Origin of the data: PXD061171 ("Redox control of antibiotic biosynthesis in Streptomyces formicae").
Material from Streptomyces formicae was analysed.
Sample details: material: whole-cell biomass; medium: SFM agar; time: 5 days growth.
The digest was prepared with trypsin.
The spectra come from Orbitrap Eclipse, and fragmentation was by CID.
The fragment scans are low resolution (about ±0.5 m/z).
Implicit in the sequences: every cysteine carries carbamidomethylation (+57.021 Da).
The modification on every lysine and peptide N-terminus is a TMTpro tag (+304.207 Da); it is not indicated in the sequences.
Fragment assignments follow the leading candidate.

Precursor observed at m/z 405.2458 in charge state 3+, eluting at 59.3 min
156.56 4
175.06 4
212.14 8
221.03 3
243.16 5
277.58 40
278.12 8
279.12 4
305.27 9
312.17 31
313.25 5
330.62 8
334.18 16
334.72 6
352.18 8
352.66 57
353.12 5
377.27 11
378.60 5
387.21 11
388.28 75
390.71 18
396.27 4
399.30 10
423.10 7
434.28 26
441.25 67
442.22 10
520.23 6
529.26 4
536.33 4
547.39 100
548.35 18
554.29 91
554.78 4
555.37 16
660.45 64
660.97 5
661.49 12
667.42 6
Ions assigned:
ion	m/z
y1	175.06
y4(2+)	277.58
y2	312.17
y5(2+)	334.18
b4(2+)	387.21
y6(2+)	390.71
prec-18(3+)	399.30
b1	434.28
y3	441.25
y3+i	442.22
b6(2+)	520.23
b2-18	529.26
y4-18	536.33
b2	547.39
b2+i	548.35
y4	554.29
b3	660.45
y5	667.42
Proposed sequence: ELLLEHR (99%)
Calculated mass: 1212.7151 Da
Error: +0.4 ppm
Matched intensity: 66%
Bonds covered: 6 of 6